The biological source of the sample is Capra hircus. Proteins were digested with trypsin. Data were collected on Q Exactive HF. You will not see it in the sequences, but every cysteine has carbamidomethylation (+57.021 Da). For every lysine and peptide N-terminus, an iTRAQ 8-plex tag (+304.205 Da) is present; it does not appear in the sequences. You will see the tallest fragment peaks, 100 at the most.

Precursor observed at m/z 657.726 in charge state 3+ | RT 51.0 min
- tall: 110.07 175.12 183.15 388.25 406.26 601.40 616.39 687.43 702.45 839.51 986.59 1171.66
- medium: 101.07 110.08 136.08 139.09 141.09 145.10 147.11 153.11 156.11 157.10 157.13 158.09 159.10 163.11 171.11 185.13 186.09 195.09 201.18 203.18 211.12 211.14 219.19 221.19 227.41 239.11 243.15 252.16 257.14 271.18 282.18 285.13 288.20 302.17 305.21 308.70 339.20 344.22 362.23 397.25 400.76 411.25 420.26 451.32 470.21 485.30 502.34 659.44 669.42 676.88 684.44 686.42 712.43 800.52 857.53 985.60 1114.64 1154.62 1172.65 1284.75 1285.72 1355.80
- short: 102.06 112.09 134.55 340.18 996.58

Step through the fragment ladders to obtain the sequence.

Taking the precursor at m/z 657.726 with its charge of 3+, we get a neutral mass of 1970.156 Da.

y series, read from the C-terminus, beginning at water plus a proton (19.018):
y1 175.12: +156.10 = R
y2 288.20: +113.08 = L/I
y4 502.34: +214.14 = a gap, perhaps L/I + T
y5 601.40: +99.06 = V
y6 702.45: +101.05 = T
y7 839.51: +137.06 = H
y8 986.59: +147.08 = F
y9 1114.64: +128.05 = Q
y10 1171.66: +57.02 = G
y11 1284.75: +113.09 = L/I
y12 1355.80: +71.05 = A
Spacing between the final y ion and MH+: 615.36 = a gap, not read here

b series (read from the N-terminus; start 1.007, a proton):
b1 406.26: +405.25 = T with the terminal +304.21
b3 616.39: +210.13 = a gap, perhaps L/I + P
b4 687.43: +71.04 = A
b5 800.52: +113.09 = L/I
b6 857.53: +57.01 = G
b7 985.60: +128.07 = Q

Together the steps give T{210.13}ALGQFHTV{214.14}LR, with each open stretch written as its mass. Mass does not tell L from I, so L stands for either.

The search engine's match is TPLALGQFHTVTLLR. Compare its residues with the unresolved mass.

PL accounts for the 210.13 gap (calc. 210.137).
TL accounts for the 214.14 gap (calc. 214.132).
The whole peptide comes to 1970.162 Da, against 1970.156 measured.

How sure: confident
Peaks accounted for: 101.07 -> imm Q | 110.07 -> imm H | 112.09 -> imm R-17 | 157.13 -> LA-28 internal | 158.09 -> y1-17 | 171.11 -> LG internal | 175.12 -> y1 | 183.15 -> PL-28 internal | 185.13 -> LA internal | 186.09 -> GQ internal | 211.14 -> PL internal | 239.11 -> HT internal | 243.15 -> y4-17^2 | 271.18 -> y2-17 | 282.18 -> PLA internal | 285.13 -> FH internal | 288.20 -> y2 | 305.21 -> tag ion | 406.26 -> b1 | 411.25 -> y7-18^2 | 420.26 -> y7^2 | 485.30 -> b2-18 | 502.34 -> y4 | 601.40 -> y5 | 616.39 -> b3 | 659.44 -> a4 | 669.42 -> b4-18 | 676.88 -> b10-18^2 | 684.44 -> y6-18 | 687.43 -> b4 | 702.45 -> y6 | 800.52 -> b5 | 839.51 -> y7 | 857.53 -> b6 | 985.60 -> b7 | 986.59 -> y8 | 1114.64 -> y9 | 1154.62 -> y10-17 | 1171.66 -> y10 | 1284.75 -> y11 | 1355.80 -> y12